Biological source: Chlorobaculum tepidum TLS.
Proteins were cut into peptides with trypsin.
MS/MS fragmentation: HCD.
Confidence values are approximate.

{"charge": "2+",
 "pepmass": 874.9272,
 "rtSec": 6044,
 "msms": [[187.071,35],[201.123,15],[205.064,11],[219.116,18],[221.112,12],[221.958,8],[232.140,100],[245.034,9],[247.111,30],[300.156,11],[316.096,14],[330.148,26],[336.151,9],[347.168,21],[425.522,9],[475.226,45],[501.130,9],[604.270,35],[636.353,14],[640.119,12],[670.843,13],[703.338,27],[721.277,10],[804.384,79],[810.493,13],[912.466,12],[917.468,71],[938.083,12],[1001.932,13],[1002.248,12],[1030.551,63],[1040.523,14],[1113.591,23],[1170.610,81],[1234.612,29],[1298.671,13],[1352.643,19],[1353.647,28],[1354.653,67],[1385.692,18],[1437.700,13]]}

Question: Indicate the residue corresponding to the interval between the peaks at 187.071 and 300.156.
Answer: Difference 113.085, in line with leucine or isoleucine (L/I) (residue mass 113.084).

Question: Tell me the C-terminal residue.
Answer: Arginine (R).

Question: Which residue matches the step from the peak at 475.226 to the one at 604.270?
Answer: A gap of 129.044 fits glutamate (E), residue mass 129.043.

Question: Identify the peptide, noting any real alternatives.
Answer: GELSQGM(ox)ILTVEGADGR
Probability: 99%
Other possibilities: nothing close

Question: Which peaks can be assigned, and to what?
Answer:
187.071 b2
201.123 internal-LS
205.064 internal-GM(ox)
232.140 y2
300.156 b3
347.168 y3
475.226 y5
604.270 y6
703.338 y7
804.384 y8
917.468 y9
1030.551 y10
1113.591 y11-CH4SO
1170.610 y12-CH4SO
1234.612 y12
1298.671 y13-CH4SO
1385.692 y14-CH4SO

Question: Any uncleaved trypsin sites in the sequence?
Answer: Count: 0.